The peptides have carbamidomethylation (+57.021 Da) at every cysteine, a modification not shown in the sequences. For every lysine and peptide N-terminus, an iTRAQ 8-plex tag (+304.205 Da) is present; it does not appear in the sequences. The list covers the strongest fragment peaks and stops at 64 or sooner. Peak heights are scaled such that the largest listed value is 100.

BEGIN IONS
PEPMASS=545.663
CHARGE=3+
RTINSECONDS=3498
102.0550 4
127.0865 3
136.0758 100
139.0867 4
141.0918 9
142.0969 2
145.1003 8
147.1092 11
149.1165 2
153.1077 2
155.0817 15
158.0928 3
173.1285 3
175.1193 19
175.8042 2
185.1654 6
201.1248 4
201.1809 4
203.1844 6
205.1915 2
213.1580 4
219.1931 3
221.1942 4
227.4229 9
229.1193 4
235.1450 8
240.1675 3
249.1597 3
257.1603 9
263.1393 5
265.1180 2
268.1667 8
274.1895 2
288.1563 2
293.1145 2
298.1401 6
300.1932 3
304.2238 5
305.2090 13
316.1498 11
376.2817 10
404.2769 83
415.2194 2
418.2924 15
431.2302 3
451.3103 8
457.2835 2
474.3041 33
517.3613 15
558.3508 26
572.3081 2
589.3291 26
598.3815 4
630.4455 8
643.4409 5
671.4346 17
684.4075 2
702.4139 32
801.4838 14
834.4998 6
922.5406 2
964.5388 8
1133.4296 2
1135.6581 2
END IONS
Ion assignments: 175.12 = y1, 274.19 = y2, 474.30 = y4, 589.33 = y5, 702.41 = y6, 801.48 = y7, 964.54 = y8, 404.28 = b1, 558.35 = b3, 671.43 = b4, 834.50 = b5, 158.09 = y1-NH3, 257.16 = y2-NH3, 457.28 = y4-NH3, 572.31 = y5-NH3, 684.41 = y6-H2O, 376.28 = a1, 643.44 = a4, 127.09 = internal-PG-CO, 155.08 = internal-PG, 173.13 = internal-SI-CO, 185.17 = internal-VI-CO, 201.12 = internal-SI, 213.16 = internal-VI, 229.12 = internal-ID, 235.15 = internal-YV-CO, 263.14 = internal-YV, 268.17 = internal-PGL, 298.14 = internal-IDS-H2O, 300.19 = internal-SIV, 316.15 = internal-IDS, 415.22 = internal-VIDS, 431.23 = internal-PGLY, 136.08 = imm(Y)
Rank 1: VPGLYVIDSIVR (confident, 99%)
PTMs: only the fixed ones
Molecular formula: C69[13C]7H127N18[15N]O20
Intensity explained: 76%
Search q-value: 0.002
Order taken from the database: P2-G3, S9-I10

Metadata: The sample is from Capra hircus. Sample details: strain: Anhui white goat; material: ovary; itraq mix: prepubertal and pubertal ovaries. Peptides were produced with trypsin as the protease. Analysis was carried out on Q Exactive HF.